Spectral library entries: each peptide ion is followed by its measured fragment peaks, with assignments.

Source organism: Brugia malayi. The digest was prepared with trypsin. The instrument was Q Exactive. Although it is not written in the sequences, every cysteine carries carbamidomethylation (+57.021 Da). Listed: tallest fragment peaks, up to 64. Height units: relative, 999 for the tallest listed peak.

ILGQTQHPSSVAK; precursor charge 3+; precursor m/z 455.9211
101.071	230	immonium Q
102.055	85	?
110.071	592	immonium H
112.087	49	?
120.080	303	?
122.071	50	?
128.081	48	?
129.065	140	?
129.102	458	y1-H2O
130.086	388	y1-NH3
136.075	93	?
141.065	82	?
141.101	89	?
147.076	49	?
147.112	503	y1
155.081	67	?
157.097	75	internal PS-CO
158.092	49	internal GQ-CO
159.076	78	?
167.081	52	internal PS-H2O
169.060	181	?
171.112	170	internal LG
175.118	79	?
185.091	67	internal PS
186.086	211	internal GQ
199.107	88	?
199.170	63	?
199.180	820	a2
201.122	70	y2-NH3
212.102	59	internal QT-H2O
218.149	233	y2
221.102	52	?
227.174	198	b2
230.112	71	internal QT
234.143	64	?
235.117	121	internal HP
236.101	54	?
239.160	125	?
240.133	50	?
254.112	104	internal PSS-H2O
260.195	49	?
269.123	84	?
272.122	68	internal PSS
325.183	48	?
343.196	57	?
345.175	49	internal SSVA
367.171	81	internal TQH
371.190	57	internal PSSV
470.333	54	?
477.752	107	y9(2+)
480.215	70	?
533.269	78	y10-NH3(2+)
552.249	180	?
561.284	139	y11-H2O(2+)
570.291	999	y11(2+)
588.332	484	y6
593.297	62	?
617.826	62	y12-H2O(2+)
626.833	599	y12(2+)
665.330	66	?
711.471	108	?
725.391	185	y7
797.386	91	?
853.444	66	y8
Confidence: 99%

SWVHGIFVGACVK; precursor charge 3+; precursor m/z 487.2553
101.071	40	internal GA-CO
103.054	40	?
110.071	634	immonium H
115.050	144	?
120.081	999	immonium F
129.066	39	internal GA
129.102	185	y1-H2O
130.065	61	?
130.086	119	y1-NH3
132.080	128	?
133.043	406	immonium C(cam)
136.075	36	?
146.092	50	?
147.112	133	y1
157.097	48	internal VG
159.091	112	immonium W
166.061	82	?
167.092	41	internal HG-CO
187.086	110	?
195.087	193	internal HG
198.087	101	?
209.139	46	internal VH-CO
219.148	116	internal FV-CO
220.107	69	?
223.082	35	?
232.074	45	internal AC
232.111	185	?
237.134	202	internal VH
246.123	203	a2
246.180	134	y2
247.143	43	internal FV
261.100	61	?
269.160	50	?
274.117	167	b2
280.176	38	?
289.095	316	internal GAC
290.161	76	?
294.155	116	internal VHG
297.156	107	?
308.171	96	internal HGI
317.172	56	y6(2+)
326.681	200	?
379.243	54	?
388.164	55	internal VGAC
400.215	105	?
406.210	114	y3
407.238	36	internal VHGI
449.749	38	?
455.238	50	internal HGIF
477.247	75	y4
510.244	54	b4
534.269	916	y5
539.271	37	a5
544.287	58	y10(2+)
554.305	37	?
567.265	225	b5
593.819	79	y11(2+)
633.336	245	y6
652.353	99	a6
680.349	245	b6
780.403	62	y7
799.420	51	a7
827.416	254	b7
950.510	58	y9
Confidence: 99%

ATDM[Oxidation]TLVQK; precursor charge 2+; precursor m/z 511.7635
100.076	536	?
101.071	456	immonium Q
102.055	476	?
104.053	153	immonium M
110.060	373	?
110.071	120	?
112.087	128	?
120.081	262	?
127.087	300	?
129.066	501	?
129.102	876	y1-H2O
130.050	140	?
130.086	872	y1-NH3
131.081	127	?
135.108	119	?
136.076	283	?
145.097	780	a2
147.113	999	y1
154.097	280	?
155.081	679	b2-H2O
158.092	188	?
171.076	294	?
172.108	228	?
173.092	460	b2
175.119	622	?
182.044	215	?
182.092	241	?
183.076	290	?
185.165	122	?
187.144	647	?
189.087	134	?
195.076	171	?
197.128	241	?
199.071	195	?
200.103	138	?
201.087	177	?
215.139	493	?
217.082	295	?
228.134	214	?
231.080	167	?
243.132	115	?
257.160	386	y2-H2O
258.144	620	y2-NH3
259.730	118	?
263.069	290	?
270.107	220	b3-H2O
275.171	263	y2
278.153	228	?
289.153	139	?
300.119	163	?
346.106	215	internal TDM[Oxidation]-H2O
351.202	138	?
364.116	128	internal TDM[Oxidation]
374.239	290	y3
459.187	132	?
476.245	166	y8(2+)
487.322	239	y4
502.250	225	?
502.754	539	precursor-H2O(2+)
588.370	263	y5
786.431	154	y7-CH4SO
817.455	117	?
850.433	460	y7
1048.777	139	?
Confidence: 99%